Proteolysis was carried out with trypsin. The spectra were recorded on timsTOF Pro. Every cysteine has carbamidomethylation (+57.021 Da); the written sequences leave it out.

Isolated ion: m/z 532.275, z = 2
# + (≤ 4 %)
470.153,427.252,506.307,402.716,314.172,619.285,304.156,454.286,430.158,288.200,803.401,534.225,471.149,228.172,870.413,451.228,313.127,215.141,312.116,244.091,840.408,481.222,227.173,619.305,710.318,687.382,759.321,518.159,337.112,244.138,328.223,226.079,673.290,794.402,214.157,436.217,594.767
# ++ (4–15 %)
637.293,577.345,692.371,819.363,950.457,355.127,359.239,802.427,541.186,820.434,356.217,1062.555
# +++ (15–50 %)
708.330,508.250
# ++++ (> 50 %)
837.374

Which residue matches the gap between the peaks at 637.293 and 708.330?
Observed 71.037, residue mass 71.037, matched to alanine (A).

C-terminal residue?
That is arginine (R).

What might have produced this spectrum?
  LIEAEGFER (high, 99%)

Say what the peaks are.
451.228: y3 +FER
508.250: y4 +G
637.293: y5 +E
708.330: y6 +A
837.374: y7 +E
950.457: y8 +I
227.173: b2 +LI
356.217: b3 +E
427.252: b4 +A
619.285: y5-H2O
819.363: y7-H2O
328.223: a3
314.172: internal IEA

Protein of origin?
2-oxoglutarate dehydrogenase E1 component (sucA, A0A0H3C4B5), residues 240 to 248.

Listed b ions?
b2, b3 and b4.

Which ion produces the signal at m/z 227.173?
The signal at m/z 227.173 is annotated b2: the first 2 residues (LI), charge 1+.